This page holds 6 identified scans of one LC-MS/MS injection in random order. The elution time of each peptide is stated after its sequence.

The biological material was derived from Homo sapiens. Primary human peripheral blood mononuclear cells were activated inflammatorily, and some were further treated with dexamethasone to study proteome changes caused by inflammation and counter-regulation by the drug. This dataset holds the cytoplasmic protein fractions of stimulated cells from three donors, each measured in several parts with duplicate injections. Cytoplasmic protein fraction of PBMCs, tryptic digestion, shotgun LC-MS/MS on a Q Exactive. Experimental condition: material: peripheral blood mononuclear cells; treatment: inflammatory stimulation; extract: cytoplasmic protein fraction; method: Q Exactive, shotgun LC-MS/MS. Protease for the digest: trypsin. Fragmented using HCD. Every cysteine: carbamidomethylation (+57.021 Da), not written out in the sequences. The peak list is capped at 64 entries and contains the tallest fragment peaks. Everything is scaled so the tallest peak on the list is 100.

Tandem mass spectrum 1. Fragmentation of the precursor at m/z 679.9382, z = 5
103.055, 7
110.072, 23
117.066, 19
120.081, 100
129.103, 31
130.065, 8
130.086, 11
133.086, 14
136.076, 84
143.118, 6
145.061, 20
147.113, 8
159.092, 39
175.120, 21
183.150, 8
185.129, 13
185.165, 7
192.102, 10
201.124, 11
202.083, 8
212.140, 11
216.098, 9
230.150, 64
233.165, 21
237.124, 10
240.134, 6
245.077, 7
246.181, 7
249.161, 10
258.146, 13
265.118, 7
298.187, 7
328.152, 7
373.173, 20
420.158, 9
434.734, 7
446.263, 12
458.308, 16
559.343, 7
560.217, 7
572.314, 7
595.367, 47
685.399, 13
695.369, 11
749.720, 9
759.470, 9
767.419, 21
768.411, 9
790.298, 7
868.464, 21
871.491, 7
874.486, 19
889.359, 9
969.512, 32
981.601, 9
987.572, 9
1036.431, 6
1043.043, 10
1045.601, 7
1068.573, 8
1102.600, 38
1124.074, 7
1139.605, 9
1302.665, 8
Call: SGAWDESGVFIYTTSNHIKYAVTTGDHGIIR 99%
Labelled peaks:
120.08 → imm. F
136.08 → imm. Y
595.37 → y(5)
159.09 → imm. W
969.51 → y(9)
110.07 → imm. H
767.42 → y(7)
868.46 → y(8)
175.12 → y(1)
373.17 → int ESGV
145.06 → b(2)
117.07 → a(2)
458.31 → y(4)
201.12 → int VT
695.37 → y(19)(3+)
237.12 → int YT-CO
1139.61 → y(11)
889.36 → b(9)
749.72 → y(20)(3+)
216.10 → b(3)
1068.57 → y(10)
1302.67 → y(12)
202.08 → int SN
298.19 → y(5)(2+)
245.08 → int DE
434.73 → y(8)(2+)
265.12 → int YT
790.30 → b(8)
1124.07 → y(20)(2+)
1036.43 → b(10)
Eluted at 202.7 min

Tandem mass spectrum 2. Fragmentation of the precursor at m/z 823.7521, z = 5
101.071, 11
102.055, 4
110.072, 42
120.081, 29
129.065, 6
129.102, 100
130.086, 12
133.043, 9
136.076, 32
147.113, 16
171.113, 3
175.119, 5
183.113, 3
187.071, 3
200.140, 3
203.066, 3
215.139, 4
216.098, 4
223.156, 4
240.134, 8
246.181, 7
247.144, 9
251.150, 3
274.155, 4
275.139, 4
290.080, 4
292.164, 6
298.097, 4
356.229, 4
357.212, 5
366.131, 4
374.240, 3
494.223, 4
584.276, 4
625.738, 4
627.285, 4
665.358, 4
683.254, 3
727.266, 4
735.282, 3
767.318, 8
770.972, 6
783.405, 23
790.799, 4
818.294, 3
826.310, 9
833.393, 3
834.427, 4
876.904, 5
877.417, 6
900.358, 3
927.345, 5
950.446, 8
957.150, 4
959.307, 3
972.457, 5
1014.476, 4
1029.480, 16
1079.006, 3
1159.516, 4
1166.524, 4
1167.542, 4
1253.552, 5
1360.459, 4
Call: KYSDASDCHGEDSQAFCEKFSGQLNSHGCFYQQVK 99%
Labelled peaks:
129.10 → y(1)-H2O
110.07 → imm. H
136.08 → imm. Y
120.08 → imm. F
147.11 → y(1)
1029.48 → y(8)
130.09 → y(1)-NH3
101.07 → imm. Q
826.31 → b(15)(2+)
133.04 → imm. C(cam)
950.45 → y(16)(2+)
767.32 → b(7)
246.18 → y(2)
292.16 → b(2)
972.46 → y(7)
357.21 → y(3)-NH3
876.90 → y(15)(2+)
927.35 → b(8)
1253.55 → y(10)
665.36 → y(5)
494.22 → b(4)
1166.52 → y(9)
356.23 → y(3)-H2O
216.10 → int SQ
290.08 → int CE
790.80 → b(14)(2+)
102.06 → imm. E
366.13 → int YSD
625.74 → b(11)(2+)
298.10 → int CH
275.14 → b(2)-NH3
1014.48 → y(17)(2+)
274.16 → b(2)-H2O
627.29 → y(10)(2+)
203.07 → int SD
683.25 → b(12)(2+)
833.39 → y(14)(2+)
1079.01 → y(18)(2+)
187.07 → int DA
374.24 → y(3)
Eluted at 111.5 min

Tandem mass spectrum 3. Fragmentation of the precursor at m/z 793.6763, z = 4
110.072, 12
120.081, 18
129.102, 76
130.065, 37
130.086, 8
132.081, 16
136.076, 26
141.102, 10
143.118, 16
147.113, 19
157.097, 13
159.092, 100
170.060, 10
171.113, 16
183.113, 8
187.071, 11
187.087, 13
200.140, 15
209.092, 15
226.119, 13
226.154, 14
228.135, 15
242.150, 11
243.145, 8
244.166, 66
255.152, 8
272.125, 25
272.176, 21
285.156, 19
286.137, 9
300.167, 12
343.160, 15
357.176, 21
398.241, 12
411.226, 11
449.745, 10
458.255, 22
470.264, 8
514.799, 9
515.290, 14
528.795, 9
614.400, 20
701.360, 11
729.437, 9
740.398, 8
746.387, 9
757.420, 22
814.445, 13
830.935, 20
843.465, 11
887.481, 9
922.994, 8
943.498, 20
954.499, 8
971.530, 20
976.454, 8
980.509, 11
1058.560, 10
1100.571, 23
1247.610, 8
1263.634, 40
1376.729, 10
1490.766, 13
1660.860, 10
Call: NKKGSELWLGVDALGLNIYEQNDRLTPK 99%
Labelled peaks:
159.09 → imm. W
129.10 → y(1)-H2O
244.17 → y(2)
1263.63 → y(10)
136.08 → imm. Y
272.13 → int GVD
1100.57 → y(9)
757.42 → b(7)
357.18 → int DALG
971.53 → y(8)
830.94 → y(14)(2+)
943.50 → b(8)
614.40 → y(5)
285.16 → int GLN
147.11 → y(1)
143.12 → int LG-CO
171.11 → int LG
200.14 → int LN-CO
343.16 → int GVDA
228.14 → int LN
515.29 → b(5)
226.15 → y(2)-H2O
226.12 → b(2)-NH3
157.10 → int GV
1490.77 → y(12)
398.24 → int LGLN
242.15 → int ALG
843.47 → y(7)
187.07 → int DA
980.51 → y(17)(2+)
1376.73 → y(11)
1058.56 → y(19)(2+)
1660.86 → y(14)
887.48 → y(15)(2+)
528.80 → b(9)(2+)
729.44 → y(6)
740.40 → b(7)-NH3
130.09 → y(1)-NH3
954.50 → y(8)-NH3
922.99 → y(16)(2+)
243.15 → b(2)
Eluted at 198.1 min

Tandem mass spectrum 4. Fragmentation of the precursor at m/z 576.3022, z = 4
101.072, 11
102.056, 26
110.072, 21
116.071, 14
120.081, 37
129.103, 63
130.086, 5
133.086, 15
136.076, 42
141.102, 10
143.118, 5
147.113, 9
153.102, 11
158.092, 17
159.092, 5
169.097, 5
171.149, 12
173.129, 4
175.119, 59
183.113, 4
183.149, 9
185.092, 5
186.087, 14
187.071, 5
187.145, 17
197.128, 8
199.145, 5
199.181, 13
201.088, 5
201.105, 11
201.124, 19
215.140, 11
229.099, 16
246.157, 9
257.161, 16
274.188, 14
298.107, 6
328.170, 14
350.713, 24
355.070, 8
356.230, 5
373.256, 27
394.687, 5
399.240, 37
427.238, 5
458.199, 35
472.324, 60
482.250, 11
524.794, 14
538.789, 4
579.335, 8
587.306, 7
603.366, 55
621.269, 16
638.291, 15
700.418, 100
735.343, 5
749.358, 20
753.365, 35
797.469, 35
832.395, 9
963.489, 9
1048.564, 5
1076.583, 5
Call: ARDDYKTLINAEDPPMVVVR 99%
Labelled peaks:
700.42 → y(6)
472.32 → y(4)
175.12 → y(1)
603.37 → y(5)
136.08 → imm. Y
399.24 → y(7)(2+)
753.37 → b(13)(2+)
458.20 → b(4)
797.47 → y(7)
373.26 → y(3)
102.06 → imm. E
350.71 → y(6)(2+)
749.36 → b(6)
158.09 → y(1)-NH3
187.15 → int TL-CO
229.10 → int PM
257.16 → y(2)-NH3
621.27 → b(5)
186.09 → int NA
328.17 → int PMV
274.19 → y(2)
171.15 → int VV-CO
482.25 → b(8)(2+)
201.11 → int PM-CO
215.14 → int TL
832.40 → b(7)-H2O
963.49 → b(8)
197.13 → int TL-H2O
587.31 → b(10)-NH3(2+)
199.15 → int VV
427.24 → int PMVV
356.23 → y(3)-NH3
1076.58 → b(9)
201.09 → int AE
538.79 → b(9)(2+)
Eluted at 139.2 min

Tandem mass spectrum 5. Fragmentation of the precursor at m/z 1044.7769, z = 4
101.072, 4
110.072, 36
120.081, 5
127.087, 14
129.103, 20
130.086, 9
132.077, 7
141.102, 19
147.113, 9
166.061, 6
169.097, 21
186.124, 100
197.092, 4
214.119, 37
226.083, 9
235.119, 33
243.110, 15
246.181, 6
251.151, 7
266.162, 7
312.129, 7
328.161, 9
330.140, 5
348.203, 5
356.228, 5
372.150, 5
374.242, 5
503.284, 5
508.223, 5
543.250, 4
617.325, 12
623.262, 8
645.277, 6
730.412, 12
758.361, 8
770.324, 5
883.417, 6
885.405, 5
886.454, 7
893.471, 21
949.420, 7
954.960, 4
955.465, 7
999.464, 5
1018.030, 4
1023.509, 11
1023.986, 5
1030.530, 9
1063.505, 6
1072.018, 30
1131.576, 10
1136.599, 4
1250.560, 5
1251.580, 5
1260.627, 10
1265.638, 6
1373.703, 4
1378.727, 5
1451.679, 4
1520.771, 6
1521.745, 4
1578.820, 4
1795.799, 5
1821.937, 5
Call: NVNQSLLELHKLATDKNDPHLCDFIETHYLNEQVK 99%
Labelled peaks:
186.12 → a(2)
214.12 → b(2)
110.07 → imm. H
235.12 → int PH
1072.02 → y(17)(2+)
893.47 → y(7)
129.10 → y(1)-H2O
243.11 → int NQ
730.41 → y(6)
617.33 → y(5)
1131.58 → y(9)
1260.63 → y(10)
328.16 → b(3)
1030.53 → y(8)
147.11 → y(1)
130.09 → y(1)-NH3
623.26 → int PHLCD
955.47 → y(15)(2+) isotope
266.16 → int HK
251.15 → int LH
312.13 → int NQS-H2O
1520.77 → y(12)
1063.51 → y(17)-NH3(2+)
246.18 → y(2)
372.15 → int NEQ
348.20 → int PHL
503.28 → y(4)
356.23 → y(3)-H2O
330.14 → int NQS
374.24 → y(3)
120.08 → imm. F
770.32 → int PHLCDF
954.96 → y(15)(2+)
1373.70 → y(11)
197.09 → b(2)-NH3
543.25 → b(5)
101.07 → imm. Q
Eluted at 186.1 min

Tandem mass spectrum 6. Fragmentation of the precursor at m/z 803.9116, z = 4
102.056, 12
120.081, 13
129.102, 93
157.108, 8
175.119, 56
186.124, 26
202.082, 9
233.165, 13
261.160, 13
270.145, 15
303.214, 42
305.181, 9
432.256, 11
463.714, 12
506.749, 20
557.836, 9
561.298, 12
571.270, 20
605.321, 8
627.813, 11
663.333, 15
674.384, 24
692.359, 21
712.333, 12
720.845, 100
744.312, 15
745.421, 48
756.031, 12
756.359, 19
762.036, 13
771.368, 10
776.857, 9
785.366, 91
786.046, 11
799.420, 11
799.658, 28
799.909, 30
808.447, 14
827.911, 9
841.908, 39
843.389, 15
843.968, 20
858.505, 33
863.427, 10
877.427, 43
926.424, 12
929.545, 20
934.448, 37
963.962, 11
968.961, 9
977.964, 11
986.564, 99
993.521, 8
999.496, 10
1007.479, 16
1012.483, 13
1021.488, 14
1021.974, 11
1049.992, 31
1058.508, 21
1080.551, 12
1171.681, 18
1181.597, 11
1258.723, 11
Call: RQAQQERDELADEIANSSGKGALALEEKR 99%
Labelled peaks:
720.85 → b(12)(2+)
986.56 → y(9)
785.37 → b(13)(2+)
175.12 → y(1)
745.42 → y(6)
877.43 → b(15)(2+)
303.21 → y(2)
841.91 → b(14)(2+)
934.45 → b(16)(2+)
858.51 → y(7)
1049.99 → b(19)(2+)
799.91 → parent-NH3(4+) isotope
799.66 → parent-NH3(4+)
186.12 → int GK
674.38 → y(5)
506.75 → b(8)(2+)
571.27 → b(9)(2+)
929.55 → y(8)
1171.68 → y(11)
663.33 → b(11)(2+)
1021.49 → b(18)(2+)
762.04 → b(21)(3+)
1012.48 → b(8)
712.33 → b(12)-NH3(2+)
561.30 → y(4)
102.06 → imm. E
1258.72 → y(12)
432.26 → y(3)
977.96 → b(17)(2+)
627.81 → b(10)(2+)
557.84 → y(10)(2+)
202.08 → int NS
776.86 → b(13)-NH3(2+)
968.96 → b(17)-H2O(2+)
157.11 → y(1)-H2O
Eluted at 106.3 min